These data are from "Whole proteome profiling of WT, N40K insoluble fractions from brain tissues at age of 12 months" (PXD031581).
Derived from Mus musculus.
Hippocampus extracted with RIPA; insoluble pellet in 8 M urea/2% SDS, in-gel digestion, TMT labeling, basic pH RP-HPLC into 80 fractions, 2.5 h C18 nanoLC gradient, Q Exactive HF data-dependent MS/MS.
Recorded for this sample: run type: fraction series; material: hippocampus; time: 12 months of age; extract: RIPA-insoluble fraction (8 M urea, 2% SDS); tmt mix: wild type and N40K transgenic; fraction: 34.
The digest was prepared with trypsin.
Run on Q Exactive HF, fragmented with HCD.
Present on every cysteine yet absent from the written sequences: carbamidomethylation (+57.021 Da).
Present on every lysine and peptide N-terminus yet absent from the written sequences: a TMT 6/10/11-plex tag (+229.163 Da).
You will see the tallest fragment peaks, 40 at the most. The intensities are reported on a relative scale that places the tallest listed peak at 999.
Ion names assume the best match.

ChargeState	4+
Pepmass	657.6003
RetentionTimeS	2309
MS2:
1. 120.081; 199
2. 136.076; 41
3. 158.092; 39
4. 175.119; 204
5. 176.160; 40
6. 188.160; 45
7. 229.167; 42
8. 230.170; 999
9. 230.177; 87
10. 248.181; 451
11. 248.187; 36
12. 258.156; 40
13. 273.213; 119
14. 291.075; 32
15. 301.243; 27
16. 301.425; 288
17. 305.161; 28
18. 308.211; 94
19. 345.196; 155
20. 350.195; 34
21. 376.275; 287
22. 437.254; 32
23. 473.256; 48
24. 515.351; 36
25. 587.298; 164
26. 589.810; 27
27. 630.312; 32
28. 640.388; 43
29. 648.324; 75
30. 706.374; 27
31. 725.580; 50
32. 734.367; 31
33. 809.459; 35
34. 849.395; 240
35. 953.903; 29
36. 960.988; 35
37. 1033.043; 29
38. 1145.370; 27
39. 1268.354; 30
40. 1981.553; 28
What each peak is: 230.170: cleaved tag | 376.275: y1+ | 849.395: b6+ | 120.081: imm(F) | 587.298: b4+ | 345.196: b1+ | 473.256: b3+ | 515.351: y2-NH3+ | 734.367: b5+ | 706.374: a5+
Candidate: DAGNFDQNKLEEEM[Oxidation]RK
Reliability: 90%
Could also be: none in contention
Modified residues: oxidation on M14
Mass error: +3.5 ppm
Backbone bonds with an ion: 6 of 15
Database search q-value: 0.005
Protein match: Probable ATP-dependent RNA helicase DDX46 (Ddx46, Q569Z5)
Taxon: Mus musculus